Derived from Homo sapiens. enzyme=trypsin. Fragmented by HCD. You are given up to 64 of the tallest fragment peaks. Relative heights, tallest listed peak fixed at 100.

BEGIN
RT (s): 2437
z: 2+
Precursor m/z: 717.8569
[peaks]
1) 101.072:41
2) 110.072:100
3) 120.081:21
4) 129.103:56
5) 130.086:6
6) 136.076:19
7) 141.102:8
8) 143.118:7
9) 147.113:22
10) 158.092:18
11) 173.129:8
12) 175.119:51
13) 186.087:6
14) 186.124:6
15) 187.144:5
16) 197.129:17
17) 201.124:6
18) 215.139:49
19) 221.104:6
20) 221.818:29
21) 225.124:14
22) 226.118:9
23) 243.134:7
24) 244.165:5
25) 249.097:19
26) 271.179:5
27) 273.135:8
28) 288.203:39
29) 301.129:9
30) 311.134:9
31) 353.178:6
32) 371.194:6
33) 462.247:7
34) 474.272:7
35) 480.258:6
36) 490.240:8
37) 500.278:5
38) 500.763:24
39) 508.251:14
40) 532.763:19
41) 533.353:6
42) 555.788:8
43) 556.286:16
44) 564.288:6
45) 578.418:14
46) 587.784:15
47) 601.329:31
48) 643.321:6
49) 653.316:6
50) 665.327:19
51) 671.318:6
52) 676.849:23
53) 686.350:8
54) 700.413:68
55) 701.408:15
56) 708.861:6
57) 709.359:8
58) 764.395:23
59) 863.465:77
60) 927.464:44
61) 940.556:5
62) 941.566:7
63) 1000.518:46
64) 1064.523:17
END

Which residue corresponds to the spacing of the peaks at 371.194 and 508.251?
The distance between the peaks is 137.057, which fits the residue mass of histidine (H), 137.059.

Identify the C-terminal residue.
R, arginine.

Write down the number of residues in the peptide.
Peptide length = 11 residues.

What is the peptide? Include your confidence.
ELQHYVTM[+15.9949]ELR
Posterior probability: 99%

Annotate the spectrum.
imm(Q) at 101.072; imm(H) at 110.072; imm(Y) at 136.076; y1-NH3 at 158.092; int VT-CO at 173.129; y1 at 175.119; int VT at 201.124; a2 at 215.139; b2-H2O at 225.124; b2 at 243.134; y2-NH3 at 271.179; int HY-CO at 273.135; y2 at 288.203; int HY at 301.129; b3-H2O at 353.178; b3 at 371.194; a4 at 480.258; b4-H2O at 490.240; y8-CH4SO++ at 500.763; b4 at 508.251; y8++ at 532.763; y4 at 564.288; y9-H2O++ at 587.784; y5-CH4SO at 601.329; a5 at 643.321; b5-H2O at 653.316; y5 at 665.327; b5 at 671.318; precursor-H2O++ at 708.861; precursor-H2O++ isotope at 709.359; y6 at 764.395; y7-CH4SO at 863.465; y7 at 927.464; y8-CH4SO at 1000.518; y8 at 1064.523